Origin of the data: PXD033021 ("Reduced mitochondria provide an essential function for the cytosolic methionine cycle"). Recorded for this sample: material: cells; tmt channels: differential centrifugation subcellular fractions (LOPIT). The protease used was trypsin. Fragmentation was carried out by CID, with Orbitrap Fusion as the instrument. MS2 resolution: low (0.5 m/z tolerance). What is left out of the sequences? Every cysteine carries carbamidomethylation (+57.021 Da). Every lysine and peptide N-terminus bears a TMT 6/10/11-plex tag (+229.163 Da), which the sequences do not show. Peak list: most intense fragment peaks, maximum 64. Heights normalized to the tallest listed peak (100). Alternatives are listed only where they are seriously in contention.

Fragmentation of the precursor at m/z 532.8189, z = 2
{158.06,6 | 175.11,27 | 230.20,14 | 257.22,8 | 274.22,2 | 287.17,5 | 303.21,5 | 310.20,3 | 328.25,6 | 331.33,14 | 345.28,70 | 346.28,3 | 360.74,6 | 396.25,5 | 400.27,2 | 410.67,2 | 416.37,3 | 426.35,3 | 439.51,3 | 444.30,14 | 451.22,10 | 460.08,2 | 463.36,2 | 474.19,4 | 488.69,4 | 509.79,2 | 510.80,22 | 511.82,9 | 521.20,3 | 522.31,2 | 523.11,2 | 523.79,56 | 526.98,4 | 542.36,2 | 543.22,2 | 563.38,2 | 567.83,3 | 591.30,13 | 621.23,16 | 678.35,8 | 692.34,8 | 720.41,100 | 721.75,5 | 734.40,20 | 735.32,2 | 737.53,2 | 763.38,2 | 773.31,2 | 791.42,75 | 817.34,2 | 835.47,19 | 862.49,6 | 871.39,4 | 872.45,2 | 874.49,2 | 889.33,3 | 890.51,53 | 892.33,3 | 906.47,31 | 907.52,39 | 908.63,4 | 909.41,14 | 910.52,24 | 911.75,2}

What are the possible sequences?
TIFEAVR
Assignment confidence: 99%
Also possible: none in contention

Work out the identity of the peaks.
175.11 y(1)
274.22 y(2)
345.28 y(3)
474.19 y(4)
621.23 y(5)
734.40 y(6)
331.33 b(1)
444.30 b(2)
591.30 b(3)
720.41 b(4)
791.42 b(5)
890.51 b(6)
158.06 y(1)-NH3
257.22 y(2)-NH3
328.25 y(3)-NH3
426.35 b(2)-H2O
303.21 a(1)
416.37 a(2)
563.38 a(3)
862.49 a(6)
523.79 p-H2O++
735.32 y(6) isotope